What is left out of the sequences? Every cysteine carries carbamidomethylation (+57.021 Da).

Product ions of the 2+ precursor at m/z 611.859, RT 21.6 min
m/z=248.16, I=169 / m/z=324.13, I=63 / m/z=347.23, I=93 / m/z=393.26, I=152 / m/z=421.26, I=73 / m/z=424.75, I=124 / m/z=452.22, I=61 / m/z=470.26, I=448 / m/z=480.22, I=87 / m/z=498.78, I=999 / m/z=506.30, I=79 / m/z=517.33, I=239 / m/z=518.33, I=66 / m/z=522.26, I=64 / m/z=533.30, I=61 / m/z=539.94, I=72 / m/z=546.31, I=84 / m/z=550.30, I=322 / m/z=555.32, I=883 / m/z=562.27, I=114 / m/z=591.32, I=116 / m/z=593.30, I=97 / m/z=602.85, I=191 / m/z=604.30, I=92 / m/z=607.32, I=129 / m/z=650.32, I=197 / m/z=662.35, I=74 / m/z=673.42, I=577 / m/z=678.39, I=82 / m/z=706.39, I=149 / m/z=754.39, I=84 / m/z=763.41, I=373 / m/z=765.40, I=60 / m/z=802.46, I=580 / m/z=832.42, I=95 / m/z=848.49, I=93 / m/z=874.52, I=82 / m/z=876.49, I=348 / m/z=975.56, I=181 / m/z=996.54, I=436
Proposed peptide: HNLEVLGVITK
Confidence in the match: 0.85
Runners-up: HNLEVLGIVTK 0.05
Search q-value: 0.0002
Matched peaks under the best match: y2 248.16; y8-NH3++ 421.26; y5 517.33; b5 593.30; prec-H2O++ 602.85; a6 678.39; b6 706.39; b7 763.41; b9 975.56

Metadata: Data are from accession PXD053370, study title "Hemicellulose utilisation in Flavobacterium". Organism: Flavobacterium sp. F52. Recorded for this sample: material: whole cells; medium: minimal A medium with glucose. Digestion enzyme: trypsin. Mass spectrometer used: Orbitrap Fusion.